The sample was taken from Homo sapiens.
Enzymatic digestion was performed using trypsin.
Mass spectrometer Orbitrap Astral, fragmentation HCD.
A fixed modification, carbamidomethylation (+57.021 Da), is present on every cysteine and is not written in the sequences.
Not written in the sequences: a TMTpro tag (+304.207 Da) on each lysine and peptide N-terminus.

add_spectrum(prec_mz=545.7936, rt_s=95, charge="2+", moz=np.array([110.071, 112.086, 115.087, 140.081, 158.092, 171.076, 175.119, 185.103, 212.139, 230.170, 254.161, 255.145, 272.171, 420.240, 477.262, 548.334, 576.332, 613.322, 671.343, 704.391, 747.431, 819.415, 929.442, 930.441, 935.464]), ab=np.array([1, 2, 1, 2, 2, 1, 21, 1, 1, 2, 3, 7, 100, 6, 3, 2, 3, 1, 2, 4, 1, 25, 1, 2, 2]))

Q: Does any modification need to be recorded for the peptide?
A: None to report.

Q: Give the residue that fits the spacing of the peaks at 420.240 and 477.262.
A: Peak-to-peak difference 57.022; matches glycine (G), residue mass 57.021.

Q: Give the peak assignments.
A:
Imm-R-NH3	112.09
y_1-NH3	158.09
y_1	175.12
y_2-H2O	254.16
y_2-NH3	255.15
y_2	272.17
b_1	420.24
b_2	477.26
a_3	548.33
b_3	576.33
y_6	671.34
b_4	704.39
b_5	819.42

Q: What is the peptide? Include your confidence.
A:
1. DGVQDPR | very strong

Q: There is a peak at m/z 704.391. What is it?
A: The m/z 704.391 peak is b_4, meaning the first 4 residues (DGVQ), charge 1+.

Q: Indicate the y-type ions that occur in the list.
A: y1, y2 and y6.